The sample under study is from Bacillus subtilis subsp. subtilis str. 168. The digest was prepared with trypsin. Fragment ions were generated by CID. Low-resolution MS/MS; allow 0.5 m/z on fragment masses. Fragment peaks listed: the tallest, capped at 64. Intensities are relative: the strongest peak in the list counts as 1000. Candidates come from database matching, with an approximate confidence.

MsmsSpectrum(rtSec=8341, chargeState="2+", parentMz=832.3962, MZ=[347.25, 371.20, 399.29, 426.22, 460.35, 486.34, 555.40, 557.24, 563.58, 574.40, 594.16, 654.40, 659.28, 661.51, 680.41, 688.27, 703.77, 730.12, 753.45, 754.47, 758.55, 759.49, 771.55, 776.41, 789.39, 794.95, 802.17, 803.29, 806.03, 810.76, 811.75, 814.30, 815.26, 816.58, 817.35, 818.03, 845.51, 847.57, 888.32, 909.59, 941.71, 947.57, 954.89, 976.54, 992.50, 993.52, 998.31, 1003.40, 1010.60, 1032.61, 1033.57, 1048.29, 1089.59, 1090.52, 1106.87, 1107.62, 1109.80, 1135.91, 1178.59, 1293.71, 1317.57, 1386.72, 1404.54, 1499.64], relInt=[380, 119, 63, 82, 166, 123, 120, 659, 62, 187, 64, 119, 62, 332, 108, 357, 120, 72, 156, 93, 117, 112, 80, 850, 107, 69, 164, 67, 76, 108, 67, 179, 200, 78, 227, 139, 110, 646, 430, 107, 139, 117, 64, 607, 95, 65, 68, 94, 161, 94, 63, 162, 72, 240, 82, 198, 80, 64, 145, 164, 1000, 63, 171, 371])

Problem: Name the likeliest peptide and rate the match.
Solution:
1) (carb)-DVLDAMEADSNISLK	90%

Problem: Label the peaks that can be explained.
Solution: b12 = 1317.57, y7 = 776.41, b5 = 557.24, y8 = 847.57, y9 = 976.54, b8 = 888.32, y3 = 347.25, b14-H2O = 1499.64, b6 = 688.27, y6 = 661.51, b10 or y10-NH3 = 1090.52, b7 = 817.35, y10 = 1107.62, y5 = 574.40, b13 = 1404.54, y4 = 460.35, y12 = 1293.71, y14++ = 753.45, y11 = 1178.59, b4 = 486.34, y13++ = 703.77, b3 = 371.20, a7 = 789.39, b9 = 1003.40, y10-H2O = 1089.59, b13-H2O = 1386.72

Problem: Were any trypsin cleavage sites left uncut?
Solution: None.